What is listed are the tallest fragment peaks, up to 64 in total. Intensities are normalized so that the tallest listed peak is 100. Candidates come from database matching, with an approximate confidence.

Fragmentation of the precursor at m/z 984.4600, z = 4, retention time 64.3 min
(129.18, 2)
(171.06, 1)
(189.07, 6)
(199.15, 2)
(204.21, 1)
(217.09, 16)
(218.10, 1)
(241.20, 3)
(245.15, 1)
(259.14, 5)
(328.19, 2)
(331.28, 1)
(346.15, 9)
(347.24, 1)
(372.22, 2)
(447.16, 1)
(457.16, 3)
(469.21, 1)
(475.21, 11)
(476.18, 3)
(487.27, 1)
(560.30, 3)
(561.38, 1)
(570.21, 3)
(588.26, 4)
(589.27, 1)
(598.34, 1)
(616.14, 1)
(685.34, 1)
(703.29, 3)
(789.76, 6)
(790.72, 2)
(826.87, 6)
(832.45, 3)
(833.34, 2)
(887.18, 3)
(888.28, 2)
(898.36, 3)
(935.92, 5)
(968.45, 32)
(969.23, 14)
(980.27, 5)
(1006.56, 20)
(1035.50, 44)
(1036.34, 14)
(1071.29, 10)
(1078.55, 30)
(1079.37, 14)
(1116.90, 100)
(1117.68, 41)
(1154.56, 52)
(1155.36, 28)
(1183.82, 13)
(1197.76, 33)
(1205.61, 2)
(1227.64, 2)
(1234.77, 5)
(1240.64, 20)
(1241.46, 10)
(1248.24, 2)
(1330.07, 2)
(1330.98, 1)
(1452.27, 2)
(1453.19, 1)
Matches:
  SEEELDESNPFYEPKPTSPNNLVNTVQEGETERR - 90%
Molecular formula: C166H256N46O65
Calculated monoisotopic mass: 3933.8141 Da
Precursor error: -0.8 ppm
Intensity explained: 66%
Source protein: EH domain-binding protein 1 (Ehbp1, Q69ZW3)
Species: Mus musculus
Neutral mass: 3933.811 Da
Order not fixed by the main ion series: S1-E2, P14-K15, P16-R34
Fragment assignments:
(129.18, 2) <unknown>
(171.06, 1) <unknown>
(189.07, 6) <a2>
(199.15, 2) <unknown>
(204.21, 1) <unknown>
(217.09, 16) <b2>
(218.10, 1) <unknown>
(241.20, 3) <unknown>
(245.15, 1) <unknown>
(259.14, 5) <unknown>
(328.19, 2) <unknown>
(331.28, 1) <unknown>
(346.15, 9) <b3>
(347.24, 1) <unknown>
(372.22, 2) <unknown>
(447.16, 1) <unknown>
(457.16, 3) <b4-18>
(469.21, 1) <unknown>
(475.21, 11) <b4>
(476.18, 3) <b4 isotope>
(487.27, 1) <unknown>
(560.30, 3) <a5>
(561.38, 1) <unknown>
(570.21, 3) <b5-18>
(588.26, 4) <b5>
(589.27, 1) <b5 isotope>
(598.34, 1) <unknown>
(616.14, 1) <unknown>
(685.34, 1) <unknown>
(703.29, 3) <b6>
(789.76, 6) <y21^3+>
(790.72, 2) <unknown>
(826.87, 6) <unknown>
(832.45, 3) <b7>
(833.34, 2) <b7 isotope>
(887.18, 3) <y23^3+>
(888.28, 2) <unknown>
(898.36, 3) <unknown>
(935.92, 5) <y24^3+>
(968.45, 32) <y25^3+>
(969.23, 14) <unknown>
(980.27, 5) <precursor-18^4+>
(1006.56, 20) <y26^3+>
(1035.50, 44) <y27^3+>
(1036.34, 14) <unknown>
(1071.29, 10) <y19^2+>
(1078.55, 30) <y28^3+>
(1079.37, 14) <unknown>
(1116.90, 100) <y29^3+>
(1117.68, 41) <unknown>
(1154.56, 52) <y30^3+>
(1155.36, 28) <unknown>
(1183.82, 13) <y21^2+>
(1197.76, 33) <unknown>
(1205.61, 2) <unknown>
(1227.64, 2) <unknown>
(1234.77, 5) <unknown>
(1240.64, 20) <y32^3+>
(1241.46, 10) <unknown>
(1248.24, 2) <y22^2+>
(1330.07, 2) <y23^2+>
(1330.98, 1) <unknown>
(1452.27, 2) <unknown>
(1453.19, 1) <unknown>

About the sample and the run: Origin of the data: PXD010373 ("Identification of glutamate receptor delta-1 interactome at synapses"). Source organism: Mus musculus. Experimental condition: strain: Swiss; material: brain synaptic membrane fraction; time: postnatal day 15; extract: immunoprecipitation, on-bead tryptic digest. Proteolysis: trypsin. Measured on Orbitrap Fusion Lumos (HCD). Fragment tolerance: 0.5 m/z.